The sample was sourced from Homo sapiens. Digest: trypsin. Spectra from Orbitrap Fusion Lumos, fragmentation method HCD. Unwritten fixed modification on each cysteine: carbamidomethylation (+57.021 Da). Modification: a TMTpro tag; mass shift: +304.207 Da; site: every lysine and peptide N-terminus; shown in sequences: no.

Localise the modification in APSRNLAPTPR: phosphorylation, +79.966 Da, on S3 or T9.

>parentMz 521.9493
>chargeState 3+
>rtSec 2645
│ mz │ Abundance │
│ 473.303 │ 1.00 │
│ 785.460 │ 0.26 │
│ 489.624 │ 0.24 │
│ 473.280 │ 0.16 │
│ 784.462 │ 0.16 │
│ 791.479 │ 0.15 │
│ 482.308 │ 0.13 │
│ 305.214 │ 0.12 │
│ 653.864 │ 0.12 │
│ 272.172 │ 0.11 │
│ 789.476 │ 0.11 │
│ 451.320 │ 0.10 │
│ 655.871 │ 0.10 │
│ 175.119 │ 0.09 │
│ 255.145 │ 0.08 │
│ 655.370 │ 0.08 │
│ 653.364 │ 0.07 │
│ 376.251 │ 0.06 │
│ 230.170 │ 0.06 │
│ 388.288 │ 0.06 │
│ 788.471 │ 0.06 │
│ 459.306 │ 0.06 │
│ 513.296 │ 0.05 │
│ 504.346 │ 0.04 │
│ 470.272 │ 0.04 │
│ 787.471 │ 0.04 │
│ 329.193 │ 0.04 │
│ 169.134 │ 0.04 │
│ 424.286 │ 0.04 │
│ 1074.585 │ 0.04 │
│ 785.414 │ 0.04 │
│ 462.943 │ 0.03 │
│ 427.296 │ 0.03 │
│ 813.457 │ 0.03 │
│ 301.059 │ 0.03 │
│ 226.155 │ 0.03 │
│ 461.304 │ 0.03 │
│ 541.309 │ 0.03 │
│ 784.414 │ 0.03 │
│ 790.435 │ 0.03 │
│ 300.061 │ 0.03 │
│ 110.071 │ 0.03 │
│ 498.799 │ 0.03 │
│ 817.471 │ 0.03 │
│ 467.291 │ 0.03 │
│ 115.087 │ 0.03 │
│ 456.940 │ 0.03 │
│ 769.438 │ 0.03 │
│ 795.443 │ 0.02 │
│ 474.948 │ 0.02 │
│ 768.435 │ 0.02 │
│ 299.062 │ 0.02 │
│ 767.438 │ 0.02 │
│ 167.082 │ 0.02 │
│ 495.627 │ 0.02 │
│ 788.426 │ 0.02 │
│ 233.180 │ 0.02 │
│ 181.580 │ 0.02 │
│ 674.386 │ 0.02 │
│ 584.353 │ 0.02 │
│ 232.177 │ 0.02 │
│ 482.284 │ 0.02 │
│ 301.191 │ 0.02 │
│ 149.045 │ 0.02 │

It is on S3, making the peptide APS[+79.9663]RNLAPTPR. Compatible with y4 at 470.272, y5 at 541.309 and y7 at 768.435: S3. Not compatible: T9.

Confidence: 0.99
Identified fragments: [(473.303, "b2"), (305.214, "tag ion"), (272.172, "y2"), (175.119, "y1"), (255.145, "y2-NH3"), (376.251, "b1"), (470.272, "y4"), (541.309, "y5"), (498.799, "b7-H3PO4++"), (768.435, "y7")]